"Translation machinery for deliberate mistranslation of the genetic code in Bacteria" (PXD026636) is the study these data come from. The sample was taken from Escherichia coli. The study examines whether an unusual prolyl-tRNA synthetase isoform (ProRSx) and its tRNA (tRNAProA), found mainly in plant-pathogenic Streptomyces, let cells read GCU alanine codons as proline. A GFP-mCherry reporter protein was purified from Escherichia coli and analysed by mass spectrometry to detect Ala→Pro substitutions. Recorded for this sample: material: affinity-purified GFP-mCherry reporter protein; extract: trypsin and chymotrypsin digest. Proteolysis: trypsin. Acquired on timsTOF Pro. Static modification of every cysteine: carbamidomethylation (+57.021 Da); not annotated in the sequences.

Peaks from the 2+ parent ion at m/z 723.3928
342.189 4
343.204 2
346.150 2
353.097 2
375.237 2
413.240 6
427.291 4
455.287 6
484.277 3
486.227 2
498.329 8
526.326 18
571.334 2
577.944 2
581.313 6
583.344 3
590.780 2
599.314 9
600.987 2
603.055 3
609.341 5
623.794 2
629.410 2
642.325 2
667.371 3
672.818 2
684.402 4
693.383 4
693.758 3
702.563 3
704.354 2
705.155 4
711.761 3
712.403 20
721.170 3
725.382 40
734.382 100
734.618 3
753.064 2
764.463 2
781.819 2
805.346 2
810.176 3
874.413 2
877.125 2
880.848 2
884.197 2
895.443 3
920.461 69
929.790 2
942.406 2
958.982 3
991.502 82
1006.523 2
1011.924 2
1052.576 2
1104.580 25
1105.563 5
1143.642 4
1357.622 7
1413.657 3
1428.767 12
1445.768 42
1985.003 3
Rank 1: LDIIAWPGYIER [probable]
Mods: none
Elemental formula: C69H104N16O18
Calculated mass: 1444.7715 Da
Precursor mass error: -0.3 ppm
Bond coverage: 5 of 11
Protein match: Bifunctional polyhydroxybutyrate synthase / ABC transporter periplasmic binding protein (ydcS, P76108)
Neutral mass: 1444.771 Da
Residues the ladder does not order: L1-D2, P7-R12
Labelled peaks:
342.189 4 n/a
343.204 2 n/a
346.150 2 n/a
353.097 2 n/a
375.237 2 n/a
413.240 6 internal DIIA
427.291 4 a4
455.287 6 b4
484.277 3 n/a
486.227 2 n/a
498.329 8 a5
526.326 18 b5
571.334 2 n/a
577.944 2 n/a
581.313 6 n/a
583.344 3 n/a
590.780 2 n/a
599.314 9 n/a
600.987 2 n/a
603.055 3 n/a
609.341 5 y10^2
623.794 2 n/a
629.410 2 n/a
642.325 2 n/a
667.371 3 n/a
672.818 2 n/a
684.402 4 n/a
693.383 4 n/a
693.758 3 n/a
702.563 3 n/a
704.354 2 n/a
705.155 4 n/a
711.761 3 n/a
712.403 20 b6
721.170 3 n/a
725.382 40 n/a
734.382 100 y6
734.618 3 n/a
753.064 2 n/a
764.463 2 n/a
781.819 2 n/a
805.346 2 n/a
810.176 3 n/a
874.413 2 n/a
877.125 2 n/a
880.848 2 n/a
884.197 2 n/a
895.443 3 n/a
920.461 69 y7
929.790 2 n/a
942.406 2 n/a
958.982 3 n/a
991.502 82 y8
1006.523 2 n/a
1011.924 2 n/a
1052.576 2 n/a
1104.580 25 y9
1105.563 5 n/a
1143.642 4 n/a
1357.622 7 n/a
1413.657 3 n/a
1428.767 12 n/a
1445.768 42 n/a
1985.003 3 n/a